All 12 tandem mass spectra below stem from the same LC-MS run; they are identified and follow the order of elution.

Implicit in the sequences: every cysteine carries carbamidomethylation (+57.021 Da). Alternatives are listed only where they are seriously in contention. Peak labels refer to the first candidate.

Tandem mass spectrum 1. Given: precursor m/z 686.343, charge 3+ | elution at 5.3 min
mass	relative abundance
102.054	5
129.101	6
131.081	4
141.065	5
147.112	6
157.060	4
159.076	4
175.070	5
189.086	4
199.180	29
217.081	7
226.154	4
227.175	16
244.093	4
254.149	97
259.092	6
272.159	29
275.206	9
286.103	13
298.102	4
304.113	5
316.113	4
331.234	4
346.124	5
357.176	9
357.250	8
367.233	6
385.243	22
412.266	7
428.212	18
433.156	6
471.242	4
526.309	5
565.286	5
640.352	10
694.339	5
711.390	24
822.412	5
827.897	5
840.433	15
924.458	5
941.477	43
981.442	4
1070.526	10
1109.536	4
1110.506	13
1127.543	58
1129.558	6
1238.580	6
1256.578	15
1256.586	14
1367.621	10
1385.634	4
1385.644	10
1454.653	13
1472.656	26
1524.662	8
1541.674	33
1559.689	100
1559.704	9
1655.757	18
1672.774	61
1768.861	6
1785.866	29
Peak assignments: 147.112 -> y1, 275.206 -> y2, 412.266 -> y3, 526.309 -> y4, 640.352 -> y5, 711.390 -> y6, 840.433 -> y7, 941.477 -> y8, 471.242 -> y8 2+, 1070.526 -> y9, 1127.543 -> y10, 1256.586 -> y11, 1385.634 -> y12, 1472.656 -> y13, 1559.689 -> y14, 1672.774 -> y15, 1785.866 -> y16, 159.076 -> b2, 272.159 -> b3, 385.243 -> b4, 129.101 -> y1-H2O, 822.412 -> y7-H2O, 924.458 -> y8-NH3, 1109.536 -> y10-H2O, 1110.506 -> y10-NH3, 1238.580 -> y11-H2O, 1367.621 -> y12-H2O, 1454.653 -> y13-H2O, 1541.674 -> y14-H2O, 1655.757 -> y15-NH3, 141.065 -> b2-H2O, 254.149 -> b3-H2O, 367.233 -> b4-H2O, 131.081 -> a2, 357.250 -> a4, 157.060 -> internal SS-H2O, 175.070 -> internal SS, 189.086 -> internal SE-CO, 199.180 -> internal IL-CO, 217.081 -> internal SE, 227.175 -> internal IL, 259.092 -> internal EE, 286.103 -> internal SSE-H2O, 298.102 -> internal EEG-H2O, 304.113 -> internal SSE, 316.113 -> internal EEG, 346.124 -> internal SEE, 433.156 -> internal SSEE, 102.054 -> immonium E
Peptide call: GTILISSEEGETEANNHKK
Confidence in the match: 99%
Other candidates: none found
Mods: none
Formula: C85H141N25O34
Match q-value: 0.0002
Precursor neutral mass: 2056.007 Da

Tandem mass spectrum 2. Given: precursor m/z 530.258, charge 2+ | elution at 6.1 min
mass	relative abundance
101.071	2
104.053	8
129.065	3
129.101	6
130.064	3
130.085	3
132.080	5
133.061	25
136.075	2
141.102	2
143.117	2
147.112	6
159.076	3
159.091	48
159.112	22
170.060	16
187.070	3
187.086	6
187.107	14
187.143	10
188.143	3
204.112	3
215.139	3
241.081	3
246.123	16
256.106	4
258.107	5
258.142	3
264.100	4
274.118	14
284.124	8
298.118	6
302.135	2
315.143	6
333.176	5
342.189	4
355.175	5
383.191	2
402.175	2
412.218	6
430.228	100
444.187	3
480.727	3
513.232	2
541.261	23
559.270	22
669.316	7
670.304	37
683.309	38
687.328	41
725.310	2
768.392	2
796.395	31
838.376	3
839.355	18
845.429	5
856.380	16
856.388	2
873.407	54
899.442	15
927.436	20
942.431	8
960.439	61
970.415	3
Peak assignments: 147.112 -> y1, 333.176 -> y3, 430.228 -> y4, 559.270 -> y5, 687.328 -> y6, 873.407 -> y7, 960.439 -> y8, 480.727 -> y8 2+, 187.107 -> b2, 129.101 -> y1-H2O, 130.085 -> y1-NH3, 258.142 -> y2-H2O, 412.218 -> y4-H2O, 541.261 -> y5-H2O, 669.316 -> y6-H2O, 670.304 -> y6-NH3, 856.380 -> y7-NH3, 942.431 -> y8-H2O, 355.175 -> b3-H2O, 159.112 -> a2, 159.076 -> internal GE-CO, 187.070 -> internal GE, 246.123 -> internal SW-CO, 256.106 -> internal SW-H2O, 258.107 -> internal QE, 274.118 -> internal SW, 284.124 -> internal EPG, 315.143 -> internal WQ, 402.175 -> internal SWQ, 444.187 -> internal WQE, 101.071 -> immonium Q, 159.091 -> immonium W
Peptide call: VSWQEPGEK
Confidence in the match: 99%
Other candidates: none found
Mods: none
Formula: C47H70N12O16
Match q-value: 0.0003
Precursor neutral mass: 1058.501 Da

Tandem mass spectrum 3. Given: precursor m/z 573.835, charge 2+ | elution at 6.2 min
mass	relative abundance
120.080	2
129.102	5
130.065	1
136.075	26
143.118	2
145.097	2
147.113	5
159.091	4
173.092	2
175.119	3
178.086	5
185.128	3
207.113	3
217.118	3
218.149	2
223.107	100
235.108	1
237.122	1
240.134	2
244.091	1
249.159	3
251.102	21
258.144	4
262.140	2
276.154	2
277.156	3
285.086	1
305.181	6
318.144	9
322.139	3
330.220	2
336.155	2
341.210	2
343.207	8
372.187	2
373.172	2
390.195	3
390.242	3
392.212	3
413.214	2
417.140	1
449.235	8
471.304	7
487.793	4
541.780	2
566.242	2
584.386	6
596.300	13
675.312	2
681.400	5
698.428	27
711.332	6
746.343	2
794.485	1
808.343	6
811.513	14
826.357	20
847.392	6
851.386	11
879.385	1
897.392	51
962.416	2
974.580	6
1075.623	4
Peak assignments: 175.119 -> y1, 343.207 -> y3, 471.304 -> y4, 584.386 -> y5, 698.428 -> y6, 811.513 -> y7, 974.580 -> y8, 487.793 -> y8 2+, 1075.623 -> y9, 173.092 -> b2, 336.155 -> b3, 449.235 -> b4, 681.400 -> y6-NH3, 794.485 -> y7-NH3, 318.144 -> b3-H2O, 145.097 -> a2, 136.075 -> immonium Y
Peptide call: ATYINLKPAR
Confidence in the match: 99%
Other candidates: none found
Mods: none
Formula: C52H87N15O14
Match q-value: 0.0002
Precursor neutral mass: 1145.655 Da

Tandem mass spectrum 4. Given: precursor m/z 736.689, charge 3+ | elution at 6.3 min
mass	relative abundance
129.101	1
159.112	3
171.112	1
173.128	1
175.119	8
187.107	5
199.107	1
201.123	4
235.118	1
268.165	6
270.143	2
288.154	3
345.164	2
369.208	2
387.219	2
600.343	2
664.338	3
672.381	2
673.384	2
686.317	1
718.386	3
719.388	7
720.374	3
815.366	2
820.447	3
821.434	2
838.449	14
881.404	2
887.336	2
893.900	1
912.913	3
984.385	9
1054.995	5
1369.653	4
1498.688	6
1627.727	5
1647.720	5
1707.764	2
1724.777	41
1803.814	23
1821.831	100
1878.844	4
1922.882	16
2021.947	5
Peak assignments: 175.119 -> y1, 369.208 -> y6 2+, 838.449 -> y7, 1369.653 -> y12, 1498.688 -> y13, 1627.727 -> y14, 1724.777 -> y15, 1922.882 -> y17, 2021.947 -> y18, 1054.995 -> y19 2+, 187.107 -> b2, 387.219 -> b4, 719.388 -> y6-H2O, 720.374 -> y6-NH3, 820.447 -> y7-H2O, 821.434 -> y7-NH3, 1707.764 -> y15-NH3, 1803.814 -> y16-H2O, 268.165 -> b3-H2O, 159.112 -> a2, 171.112 -> internal TP-CO, 173.128 -> internal VT-CO, 199.107 -> internal TP, 201.123 -> internal VT, 270.143 -> internal SVT-H2O, 288.154 -> internal SVT
Peptide call: VSVTPPEESQNSDTPPRPDR
Confidence in the match: 99%
Other candidates: none found
Mods: none
Formula: C91H146N28O36
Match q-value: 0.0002
Precursor neutral mass: 2207.045 Da

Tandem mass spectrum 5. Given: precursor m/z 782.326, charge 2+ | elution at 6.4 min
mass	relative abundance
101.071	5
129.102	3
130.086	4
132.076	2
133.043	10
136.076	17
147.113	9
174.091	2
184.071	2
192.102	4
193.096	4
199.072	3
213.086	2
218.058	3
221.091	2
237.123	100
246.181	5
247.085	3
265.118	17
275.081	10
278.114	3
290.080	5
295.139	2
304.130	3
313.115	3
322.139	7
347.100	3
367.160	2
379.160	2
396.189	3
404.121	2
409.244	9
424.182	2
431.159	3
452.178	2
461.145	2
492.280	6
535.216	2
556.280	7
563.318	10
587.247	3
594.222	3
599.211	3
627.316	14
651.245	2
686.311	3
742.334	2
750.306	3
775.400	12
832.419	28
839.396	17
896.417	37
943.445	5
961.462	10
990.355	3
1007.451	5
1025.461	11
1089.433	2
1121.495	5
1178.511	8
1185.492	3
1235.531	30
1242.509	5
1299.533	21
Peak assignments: 147.113 -> y1, 246.181 -> y2, 409.244 -> y3, 556.280 -> y4, 627.316 -> y5, 839.396 -> y7, 896.417 -> y8, 1025.461 -> y9, 1185.492 -> y10, 1242.509 -> y11, 1299.533 -> y12, 265.118 -> b2, 322.139 -> b3, 379.160 -> b4, 129.102 -> y1-H2O, 130.086 -> y1-NH3, 492.280 -> y4-CH4SO, 563.318 -> y5-CH4SO, 775.400 -> y7-CH4SO, 832.419 -> y8-CH4SO, 961.462 -> y9-CH4SO, 1007.451 -> y9-H2O, 1121.495 -> y10-CH4SO, 1178.511 -> y11-CH4SO, 1235.531 -> y12-CH4SO, 304.130 -> b3-H2O, 990.355 -> b10-H2O, 237.123 -> a2, 193.096 -> internal YG-CO, 213.086 -> internal PD, 218.058 -> internal GC, 221.091 -> internal YG, 275.081 -> internal GGC, 278.114 -> internal YGG, 290.080 -> internal CE, 347.100 -> internal GCE, 404.121 -> internal GGCE, 431.159 -> internal PDAM[Oxidation], 594.222 -> internal PDAM[Oxidation]Y, 133.043 -> immonium C(cam), 136.076 -> immonium Y
Peptide call: TYGGCEGPDAM[Oxidation]YVK
Confidence in the match: 99%
Other candidates: none found
Mods: oxidation on M11
Formula: C66H98N16O24S2
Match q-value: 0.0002
Precursor neutral mass: 1562.637 Da

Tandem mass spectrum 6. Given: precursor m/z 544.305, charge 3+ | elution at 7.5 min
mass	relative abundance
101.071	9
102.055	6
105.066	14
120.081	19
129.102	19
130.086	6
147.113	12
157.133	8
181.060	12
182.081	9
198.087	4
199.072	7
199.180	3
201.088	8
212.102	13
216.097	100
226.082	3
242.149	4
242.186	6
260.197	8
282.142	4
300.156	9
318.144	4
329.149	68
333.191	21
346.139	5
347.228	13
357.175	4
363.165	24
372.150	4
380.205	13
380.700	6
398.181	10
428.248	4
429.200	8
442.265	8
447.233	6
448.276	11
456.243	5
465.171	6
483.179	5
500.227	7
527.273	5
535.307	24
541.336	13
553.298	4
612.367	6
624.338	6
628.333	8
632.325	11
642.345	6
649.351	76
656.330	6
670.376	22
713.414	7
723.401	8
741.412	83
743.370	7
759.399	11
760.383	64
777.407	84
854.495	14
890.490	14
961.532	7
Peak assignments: 147.113 -> y1, 260.197 -> y2, 347.228 -> y3, 448.276 -> y4, 535.307 -> y5, 649.351 -> y6, 777.407 -> y7, 890.490 -> y8, 961.532 -> y9, 242.186 -> b2, 442.265 -> b4, 541.336 -> b5, 670.376 -> b6, 741.412 -> b7, 854.495 -> b8, 129.102 -> y1-H2O, 130.086 -> y1-NH3, 632.325 -> y6-NH3, 760.383 -> y7-NH3, 380.205 -> y7-H2O 2+, 723.401 -> b7-H2O, 713.414 -> a7, 201.088 -> internal EA, 242.149 -> internal IQ, 282.142 -> internal EAV-H2O, 300.156 -> internal EAV, 428.248 -> internal KEAV, 429.200 -> internal EAVE, 101.071 -> immonium Q, 102.055 -> immonium E
Peptide call: LKEAVEAIQNSTSIK
Confidence in the match: 99%
Other candidates: none found
Mods: none
Formula: C70H123N19O25
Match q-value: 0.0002
Precursor neutral mass: 1629.893 Da

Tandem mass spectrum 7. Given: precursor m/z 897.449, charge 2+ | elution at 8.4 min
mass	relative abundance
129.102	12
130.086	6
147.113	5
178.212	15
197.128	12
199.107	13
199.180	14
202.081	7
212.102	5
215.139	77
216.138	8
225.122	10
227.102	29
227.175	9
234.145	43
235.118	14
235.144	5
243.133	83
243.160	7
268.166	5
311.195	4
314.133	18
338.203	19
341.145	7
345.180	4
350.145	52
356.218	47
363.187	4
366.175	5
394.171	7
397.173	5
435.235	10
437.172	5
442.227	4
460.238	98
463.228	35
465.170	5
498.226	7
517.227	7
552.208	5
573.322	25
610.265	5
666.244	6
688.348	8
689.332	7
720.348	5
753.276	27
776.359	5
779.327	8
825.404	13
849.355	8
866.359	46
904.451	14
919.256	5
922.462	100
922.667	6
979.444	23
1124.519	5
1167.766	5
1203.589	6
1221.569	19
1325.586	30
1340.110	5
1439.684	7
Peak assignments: 147.113 -> y1, 234.145 -> y2, 363.187 -> y3, 460.238 -> y4, 573.322 -> y5, 688.348 -> y6, 825.404 -> y7, 922.462 -> y8, 1124.519 -> y10, 1325.586 -> y12, 243.133 -> b2, 356.218 -> b3, 1221.569 -> b11, 129.102 -> y1-H2O, 130.086 -> y1-NH3, 345.180 -> y3-H2O, 442.227 -> y4-H2O, 904.451 -> y8-H2O, 225.122 -> b2-H2O, 338.203 -> b3-H2O, 215.139 -> a2, 199.107 -> internal PE-CO, 199.180 -> internal IL-CO, 202.081 -> internal SN, 227.102 -> internal PE, 227.175 -> internal IL, 235.118 -> internal PH, 314.133 -> internal PES, 350.145 -> internal DPH, 366.175 -> internal HDI, 463.228 -> internal PHDI, 465.170 -> internal DPHD
Peptide call: EILLSNSDPHDIPESK
Confidence in the match: 99%
Other candidates: none found
Mods: none
Formula: C77H124N20O29
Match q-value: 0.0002
Precursor neutral mass: 1792.883 Da

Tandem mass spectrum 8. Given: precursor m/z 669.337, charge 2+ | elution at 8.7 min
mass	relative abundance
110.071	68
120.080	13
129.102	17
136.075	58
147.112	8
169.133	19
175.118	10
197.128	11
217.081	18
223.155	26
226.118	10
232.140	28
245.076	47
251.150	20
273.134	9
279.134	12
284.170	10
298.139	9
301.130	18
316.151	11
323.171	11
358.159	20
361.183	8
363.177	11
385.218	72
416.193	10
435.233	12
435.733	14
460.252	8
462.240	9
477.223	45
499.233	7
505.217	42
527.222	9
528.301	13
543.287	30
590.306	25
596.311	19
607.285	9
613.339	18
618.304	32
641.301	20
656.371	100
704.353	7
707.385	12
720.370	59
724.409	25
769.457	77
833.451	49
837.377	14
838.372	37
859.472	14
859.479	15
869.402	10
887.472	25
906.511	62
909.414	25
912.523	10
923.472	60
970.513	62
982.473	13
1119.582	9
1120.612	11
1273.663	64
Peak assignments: 175.118 -> y1, 232.140 -> y2, 361.183 -> y3, 460.252 -> y4, 607.285 -> y5, 720.370 -> y6, 833.451 -> y7, 970.513 -> y8, 505.217 -> b4, 618.304 -> b5, 543.287 -> y5-CH4SO, 656.371 -> y6-CH4SO, 769.457 -> y7-CH4SO, 906.511 -> y8-CH4SO, 477.223 -> a4, 590.306 -> a5, 110.071 -> immonium H, 120.080 -> immonium F, 136.075 -> immonium Y
Peptide call: FGYHIIM[Oxidation]VEGR
Confidence in the match: 99%
Other candidates: none found
Mods: oxidation on M7
Formula: C61H92N16O16S
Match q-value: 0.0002
Precursor neutral mass: 1336.659 Da

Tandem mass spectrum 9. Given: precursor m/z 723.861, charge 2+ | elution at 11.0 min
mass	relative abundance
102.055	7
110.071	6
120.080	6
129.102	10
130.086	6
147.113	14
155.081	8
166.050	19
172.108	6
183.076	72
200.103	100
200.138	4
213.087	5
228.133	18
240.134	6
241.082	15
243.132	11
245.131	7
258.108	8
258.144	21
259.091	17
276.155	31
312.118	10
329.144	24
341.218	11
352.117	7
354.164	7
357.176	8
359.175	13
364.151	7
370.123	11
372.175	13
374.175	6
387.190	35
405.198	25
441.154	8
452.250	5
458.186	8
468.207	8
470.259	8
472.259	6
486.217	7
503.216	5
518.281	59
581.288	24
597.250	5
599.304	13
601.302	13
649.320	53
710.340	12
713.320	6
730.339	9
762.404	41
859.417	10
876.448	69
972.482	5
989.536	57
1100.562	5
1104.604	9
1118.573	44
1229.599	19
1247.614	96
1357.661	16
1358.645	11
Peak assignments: 147.113 -> y1, 276.155 -> y2, 405.198 -> y3, 518.281 -> y4, 649.320 -> y5, 762.404 -> y6, 876.448 -> y7, 989.536 -> y8, 1118.573 -> y9, 1247.614 -> y10, 200.103 -> b2, 329.144 -> b3, 458.186 -> b4, 129.102 -> y1-H2O, 130.086 -> y1-NH3, 258.144 -> y2-H2O, 387.190 -> y3-H2O, 859.417 -> y7-NH3, 1100.562 -> y9-H2O, 1229.599 -> y10-H2O, 1357.661 -> y11-H2O, 1358.645 -> y11-NH3, 183.076 -> b2-NH3, 312.118 -> b3-NH3, 172.108 -> a2, 200.138 -> internal LN-CO, 228.133 -> internal LN, 241.082 -> internal EE-H2O, 243.132 -> internal EL, 245.131 -> internal LM, 258.108 -> internal QE, 259.091 -> internal EE, 341.218 -> internal LNL, 354.164 -> internal EEL-H2O, 357.176 -> internal ELN, 359.175 -> internal NLM, 372.175 -> internal EEL, 374.175 -> internal MLE, 470.259 -> internal ELNL, 472.259 -> internal LNLM, 486.217 -> internal EELN, 503.216 -> internal MLEE, 102.055 -> immonium E
Peptide call: AQEELNLMLEEK
Confidence in the match: 99%
Other candidates: none found
Mods: none
Formula: C61H103N15O23S
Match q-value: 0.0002
Precursor neutral mass: 1445.707 Da

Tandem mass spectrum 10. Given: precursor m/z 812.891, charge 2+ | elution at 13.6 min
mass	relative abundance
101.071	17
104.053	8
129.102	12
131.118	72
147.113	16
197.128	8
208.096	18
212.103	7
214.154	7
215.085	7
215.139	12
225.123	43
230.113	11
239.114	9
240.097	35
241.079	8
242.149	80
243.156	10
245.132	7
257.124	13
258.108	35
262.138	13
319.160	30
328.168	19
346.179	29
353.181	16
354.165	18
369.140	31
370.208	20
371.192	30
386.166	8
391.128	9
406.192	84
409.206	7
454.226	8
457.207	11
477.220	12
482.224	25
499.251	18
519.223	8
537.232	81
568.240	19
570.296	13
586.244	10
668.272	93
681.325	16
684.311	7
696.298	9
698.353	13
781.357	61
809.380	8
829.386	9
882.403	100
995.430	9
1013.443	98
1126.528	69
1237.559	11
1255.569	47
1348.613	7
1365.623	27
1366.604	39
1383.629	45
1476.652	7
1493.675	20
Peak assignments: 147.113 -> y1, 262.138 -> y2, 319.160 -> y3, 406.192 -> y4, 537.232 -> y5, 668.272 -> y6, 781.357 -> y7, 882.403 -> y8, 1013.443 -> y9, 1126.528 -> y10, 1255.569 -> y11, 1383.629 -> y12, 242.149 -> b2, 370.208 -> b3, 499.251 -> b4, 129.102 -> y1-H2O, 519.223 -> y5-H2O, 995.430 -> y9-H2O, 1237.559 -> y11-H2O, 1365.623 -> y12-H2O, 1366.604 -> y12-NH3, 1493.675 -> y13-H2O, 225.123 -> b2-NH3, 353.181 -> b3-NH3, 482.224 -> b4-NH3, 214.154 -> a2, 197.128 -> internal TL-H2O, 215.139 -> internal TL, 230.113 -> internal QE-CO, 240.097 -> internal QE-H2O, 245.132 -> internal LM, 257.124 -> internal QQ, 258.108 -> internal QE, 328.168 -> internal LMT-H2O, 346.179 -> internal LMT, 371.192 -> internal QEL, 386.166 -> internal QQE, 391.128 -> internal MSGD, 477.220 -> internal MTLM, 101.071 -> immonium Q, 104.053 -> immonium M
Peptide call: LQQELMTLMMSGDK
Confidence in the match: 99%
Other candidates: none found
Mods: none
Formula: C67H117N17O23S3
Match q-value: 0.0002
Precursor neutral mass: 1623.767 Da

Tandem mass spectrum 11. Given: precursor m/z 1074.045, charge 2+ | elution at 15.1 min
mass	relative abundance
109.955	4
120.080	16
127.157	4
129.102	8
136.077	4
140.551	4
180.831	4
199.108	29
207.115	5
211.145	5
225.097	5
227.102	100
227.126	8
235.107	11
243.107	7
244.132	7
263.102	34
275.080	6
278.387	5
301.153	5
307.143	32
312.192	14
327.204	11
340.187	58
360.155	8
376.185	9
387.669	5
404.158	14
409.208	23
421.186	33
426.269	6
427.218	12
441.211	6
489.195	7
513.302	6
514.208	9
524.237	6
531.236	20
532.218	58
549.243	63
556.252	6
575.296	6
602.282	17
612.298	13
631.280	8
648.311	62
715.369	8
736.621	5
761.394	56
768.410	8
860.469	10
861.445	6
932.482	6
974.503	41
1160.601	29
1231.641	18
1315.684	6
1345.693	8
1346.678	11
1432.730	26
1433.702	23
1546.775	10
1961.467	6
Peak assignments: 307.143 -> y2, 421.186 -> y3, 549.243 -> y4, 648.311 -> y5, 761.394 -> y6, 860.469 -> y7, 974.503 -> y8, 1160.601 -> y10, 1231.641 -> y11, 1345.693 -> y12, 1432.730 -> y13, 263.102 -> b2, 376.185 -> b3, 602.282 -> b5, 715.369 -> b6, 129.102 -> y1-H2O, 404.158 -> y3-NH3, 531.236 -> y4-H2O, 532.218 -> y4-NH3, 631.280 -> y5-NH3, 235.107 -> a2, 199.108 -> internal PE-CO, 211.145 -> internal LP, 227.102 -> internal PE, 243.107 -> internal QN, 275.080 -> internal NC, 327.204 -> internal NVL, 340.187 -> internal LPE, 426.269 -> internal VNVL, 427.218 -> internal PEIS, 612.298 -> internal PEISNA, 120.080 -> immonium F
Peptide call: FDLPEISNASVNVLVQNCK
Confidence in the match: 99%
Other candidates: none found
Mods: only the fixed ones
Formula: C93H151N25O31S
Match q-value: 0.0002
Precursor neutral mass: 2146.075 Da

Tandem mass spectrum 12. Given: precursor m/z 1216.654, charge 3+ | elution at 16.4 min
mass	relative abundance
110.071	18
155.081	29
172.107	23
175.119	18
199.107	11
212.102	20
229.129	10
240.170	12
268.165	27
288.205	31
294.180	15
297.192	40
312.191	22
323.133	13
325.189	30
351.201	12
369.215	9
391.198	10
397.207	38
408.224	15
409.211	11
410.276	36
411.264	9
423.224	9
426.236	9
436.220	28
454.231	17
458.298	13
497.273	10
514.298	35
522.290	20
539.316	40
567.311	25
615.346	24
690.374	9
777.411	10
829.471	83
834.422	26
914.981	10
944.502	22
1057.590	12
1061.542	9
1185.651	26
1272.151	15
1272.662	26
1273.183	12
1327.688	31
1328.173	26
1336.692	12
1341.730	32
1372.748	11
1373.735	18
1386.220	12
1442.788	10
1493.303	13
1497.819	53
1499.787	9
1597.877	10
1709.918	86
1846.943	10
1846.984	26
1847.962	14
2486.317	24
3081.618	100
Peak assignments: 175.119 -> y1, 288.205 -> y2, 514.298 -> y4, 615.346 -> y5, 829.471 -> y7, 944.502 -> y8, 1057.590 -> y9, 1185.651 -> y10, 1341.730 -> y12, 1497.819 -> y14, 1709.918 -> y16, 1846.984 -> y17, 2486.317 -> y23, 1272.151 -> y24 2+, 3081.618 -> y29, 268.165 -> b3, 325.189 -> b4, 567.311 -> b6, 497.273 -> y4-NH3, 914.981 -> y17-H2O 2+, 1327.688 -> y25-NH3 2+, 1499.787 -> b16-NH3, 240.170 -> a3, 297.192 -> a4, 539.316 -> a6, 155.081 -> internal GP, 199.107 -> internal PT, 212.102 -> internal GPG, 294.180 -> internal PTL-H2O, 312.191 -> internal PTL, 397.207 -> internal PGLE, 110.071 -> immonium H, 1272.662 -> y24 2+ M+1
Peptide call: LGPGLEPTLVQGPGLSWVHPDGVGVQIDTITPEIR
Confidence in the match: 90%
Other candidates: LGPGELPTLVQGPGLSWVHPDGVGVQIDTITPEIR [10%]
The peaks leave doubt about the order of one residue pair.
Mods: none
Formula: C165H263N43O50
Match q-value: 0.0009
Precursor neutral mass: 3646.940 Da

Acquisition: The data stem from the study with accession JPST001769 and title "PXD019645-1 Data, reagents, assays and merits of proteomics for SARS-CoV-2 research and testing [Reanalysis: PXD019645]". Cell line proteomes, likely fractionated for deep coverage and in part stable isotope labelled; LC-MS/MS on Orbitrap Fusion Lumos; reprocessed with MaxQuant. Digestion enzyme: trypsin. The instrument was Orbitrap Fusion Lumos.